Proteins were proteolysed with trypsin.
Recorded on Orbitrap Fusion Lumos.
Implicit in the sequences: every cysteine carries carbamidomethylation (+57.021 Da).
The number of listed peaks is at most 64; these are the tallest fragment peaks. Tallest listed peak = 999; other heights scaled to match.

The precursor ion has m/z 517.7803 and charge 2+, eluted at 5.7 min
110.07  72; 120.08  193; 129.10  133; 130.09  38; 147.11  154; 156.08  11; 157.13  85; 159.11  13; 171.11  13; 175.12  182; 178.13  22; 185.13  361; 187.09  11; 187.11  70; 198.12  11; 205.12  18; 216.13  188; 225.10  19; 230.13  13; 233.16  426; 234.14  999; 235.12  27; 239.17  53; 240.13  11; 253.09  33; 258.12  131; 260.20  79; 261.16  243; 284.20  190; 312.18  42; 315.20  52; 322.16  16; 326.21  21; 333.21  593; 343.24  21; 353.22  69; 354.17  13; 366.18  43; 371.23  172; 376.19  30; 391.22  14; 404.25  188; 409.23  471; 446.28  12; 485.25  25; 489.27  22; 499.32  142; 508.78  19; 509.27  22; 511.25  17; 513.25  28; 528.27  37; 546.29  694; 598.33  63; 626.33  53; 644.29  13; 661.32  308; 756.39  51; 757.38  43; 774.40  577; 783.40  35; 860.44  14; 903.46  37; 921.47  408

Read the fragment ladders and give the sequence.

The uncharged mass of the precursor at m/z 517.7803 (2+) is 1033.546 Da.

Starting from water plus a proton (19.018), the y series reads from the C-terminus:
y1 175.12: +156.10 = R
y2 312.18: +137.06 = H
y3 409.23: +97.05 = P
y4 546.29: +137.06 = H
y5 661.32: +115.03 = D
y6 774.40: +113.08 = L/I
y7 921.47: +147.07 = F
Between the last y ion and the whole peptide (MH+): 113.08 = L/I

b ladder, starting at 1.007 for a proton, read from the N-terminus:
b2 261.16: +260.15 = perhaps F + L/I (order unknown)
b4 489.27: +228.11 = perhaps D + L/I, or E + V, or M + P (order unknown)
b5 626.33: +137.06 = H
b7 860.44: +234.11 = perhaps A + Y, or F + S, or H + P (order unknown)
Taking water and the last b ion from MH+ leaves 156.10 = R

The spectrum matches LFLDHPHR, whose calculated mass is 1033.546 Da. The steps do not tell L from I, so the letters chosen there are not shown by the ladders.

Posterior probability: 0.99
Explained peaks:
  546.29 y4
  774.40 y6
  409.23 y3
  233.16 a2
  921.47 y7
  661.32 y5
  261.16 b2
  120.08 immonium F
  175.12 y1
  110.07 immonium H
  598.33 a5
  626.33 b5
  756.39 y6-H2O
  757.38 y6-NH3
  366.18 LDH internal
  312.18 y2
  903.46 y7-H2O
  253.09 DH internal
  376.19 FLD internal
  235.12 HP internal
  489.27 b4
  508.78 p-H2O^2
  225.10 DH-CO internal
  860.44 b7
  391.22 y3-H2O
  644.29 y5-NH3